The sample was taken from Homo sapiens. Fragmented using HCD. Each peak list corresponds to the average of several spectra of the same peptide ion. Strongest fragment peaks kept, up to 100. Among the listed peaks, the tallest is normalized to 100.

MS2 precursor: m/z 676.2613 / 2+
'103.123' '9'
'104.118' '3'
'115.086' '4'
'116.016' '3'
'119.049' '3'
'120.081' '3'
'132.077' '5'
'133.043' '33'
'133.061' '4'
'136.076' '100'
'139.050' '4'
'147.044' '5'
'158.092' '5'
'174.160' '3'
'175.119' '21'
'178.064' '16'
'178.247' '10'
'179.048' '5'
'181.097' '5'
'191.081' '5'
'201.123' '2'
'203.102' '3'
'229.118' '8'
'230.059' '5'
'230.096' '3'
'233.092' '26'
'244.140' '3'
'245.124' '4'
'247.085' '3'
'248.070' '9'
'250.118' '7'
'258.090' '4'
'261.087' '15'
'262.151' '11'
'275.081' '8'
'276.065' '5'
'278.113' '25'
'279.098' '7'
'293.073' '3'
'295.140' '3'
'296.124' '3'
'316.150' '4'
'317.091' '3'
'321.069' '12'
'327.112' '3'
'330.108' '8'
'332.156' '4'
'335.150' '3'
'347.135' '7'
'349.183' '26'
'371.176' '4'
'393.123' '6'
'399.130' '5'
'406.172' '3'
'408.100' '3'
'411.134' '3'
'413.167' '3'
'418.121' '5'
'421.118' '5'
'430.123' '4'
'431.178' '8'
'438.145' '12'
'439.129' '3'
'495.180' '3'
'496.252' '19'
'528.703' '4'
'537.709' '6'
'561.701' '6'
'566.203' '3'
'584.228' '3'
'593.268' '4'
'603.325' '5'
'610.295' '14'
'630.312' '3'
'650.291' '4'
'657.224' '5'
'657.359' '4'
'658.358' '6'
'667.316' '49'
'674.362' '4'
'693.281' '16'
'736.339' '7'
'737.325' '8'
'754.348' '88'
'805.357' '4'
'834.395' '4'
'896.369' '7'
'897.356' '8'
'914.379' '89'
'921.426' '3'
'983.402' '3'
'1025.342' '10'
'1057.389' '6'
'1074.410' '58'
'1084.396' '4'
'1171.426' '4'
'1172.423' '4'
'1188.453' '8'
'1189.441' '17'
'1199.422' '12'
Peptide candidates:
1. YNC[Carbamidomethyl]C[Carbamidomethyl]SGNFSSR | 99%
Mods: carbamidomethylation on C3 and carbamidomethylation on C4
Elemental formula: C53H78N18O20S2
Order not shown by the fragments: none
Annotation: 136.076 is immonium Y | 914.379 is y8 | 754.348 is y7 | 1074.410 is y9 | 667.316 is y6 | 133.043 is immonium C(cam) | 349.183 is y3 | 278.113 is b2 | 175.119 is y1 | 496.252 is y4 | 261.087 is b2-NH3 | 610.295 is y5 | 321.069 is int(C[Carbamidomethyl]C[Carbamidomethyl]) | 438.145 is b3 | 262.151 is y2 | 248.070 is int(C[Carbamidomethyl]S) | 1188.453 is y10 | 275.081 is int(NC[Carbamidomethyl]) | 897.356 is y8-NH3 | 737.325 is y7-NH3 | 250.118 is a2 | 736.339 is y7-H2O | 896.369 is y8-H2O | 537.709 is y9^2+ | 1057.389 is y9-NH3 | 421.118 is b3-NH3 | 158.092 is y1-NH3 | 230.059 is int(C[Carbamidomethyl]S-H2O) | 245.124 is y2-NH3 | 1172.423 is y10-NH3 isotope | 1171.426 is y10-NH3 | 593.268 is y5-NH3 | 332.156 is y3-NH3 | 650.291 is y6-NH3 | 528.703 is y9-H2O^2+ | 406.172 is int(SGNF) | 120.081 is immonium F | 408.100 is int(C[Carbamidomethyl]C[Carbamidomethyl]S) | 244.140 is y2-H2O | 247.085 is int(NC[Carbamidomethyl]-CO) | 293.073 is int(C[Carbamidomethyl]C[Carbamidomethyl]-CO)